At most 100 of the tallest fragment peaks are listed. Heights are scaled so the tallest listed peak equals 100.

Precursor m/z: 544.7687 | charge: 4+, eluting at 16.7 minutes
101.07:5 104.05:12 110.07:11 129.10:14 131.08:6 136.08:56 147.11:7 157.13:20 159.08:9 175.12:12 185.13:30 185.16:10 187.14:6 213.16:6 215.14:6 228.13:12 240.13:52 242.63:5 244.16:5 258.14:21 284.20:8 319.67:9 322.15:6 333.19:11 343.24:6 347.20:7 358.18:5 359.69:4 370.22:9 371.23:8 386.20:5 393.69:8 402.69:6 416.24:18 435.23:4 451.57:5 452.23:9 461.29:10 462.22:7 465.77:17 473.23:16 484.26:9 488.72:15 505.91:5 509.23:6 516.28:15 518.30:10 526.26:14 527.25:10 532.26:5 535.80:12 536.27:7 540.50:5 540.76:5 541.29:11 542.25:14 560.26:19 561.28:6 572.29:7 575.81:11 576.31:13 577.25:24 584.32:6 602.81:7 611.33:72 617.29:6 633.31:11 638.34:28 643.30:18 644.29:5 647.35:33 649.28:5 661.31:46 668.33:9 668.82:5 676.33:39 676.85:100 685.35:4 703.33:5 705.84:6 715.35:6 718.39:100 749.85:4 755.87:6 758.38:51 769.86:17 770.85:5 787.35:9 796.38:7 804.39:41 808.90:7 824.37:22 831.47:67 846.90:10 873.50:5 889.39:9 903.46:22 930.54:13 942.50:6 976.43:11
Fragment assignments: 676.85: y12^2, 611.33: y11^2, 136.08: imm Y, 758.38: y13^2, 661.31: b7, 638.34: y6, 824.37: b8, 560.26: b6, 643.30: b7-18, 769.86: b14^2, 473.23: b5, 542.25: b6-18, 104.05: imm M, 175.12: y1, 541.29: y5, 575.81: y10^2, 110.07: imm H, 633.31: a7, 846.90: b16^2, 518.30: y9^2, 370.22: b4, 319.67: y6^2, 668.33: y12-17^2, 484.26: y4, 808.90: y14^2, 347.20: y3, 602.81: y11-17^2, 705.84: b13^2, 322.15: b7-18^2, 451.57: y12^3, 505.91: y13^3, 242.63: y4^2, 540.76: prec-17^4+i, 540.50: prec-17^4, 101.07: imm Q
Leading candidate: RGGVCSTYMADRLQPGHTAR
Confidence in the match: very high
Modifications: none; Calculated mass: 2175.0426 Da; Explained intensity: 42%; Bond coverage: 14 of 19; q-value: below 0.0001; Protein match: assimilatory sulfite reductase (NADPH) (Amuc_0631, B2UPJ1); Position in protein: 195-214; Protein's organism: Akkermansia muciniphila
Apparently also in the isolation window: GTVIAADKWK, charge 2, m/z 544.81; its peaks: 147.11: y1, 159.08: b2, 258.14: b3, 333.19: y2, 461.29: y3, 576.31: y4, 647.35: y5, 718.39: y6, 831.47: y7, 930.54: y8

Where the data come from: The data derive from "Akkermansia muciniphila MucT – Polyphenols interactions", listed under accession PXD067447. Taxon: Akkermansia muciniphila ATCC BAA-835. Sample details: strain: MucT (ATCC BAA-835); material: cells; medium: basal medium; treatment: vehicle control; time: 12 h. Protease used: trypsin. The spectra come from Orbitrap Exploris 480, and fragmentation was by HCD.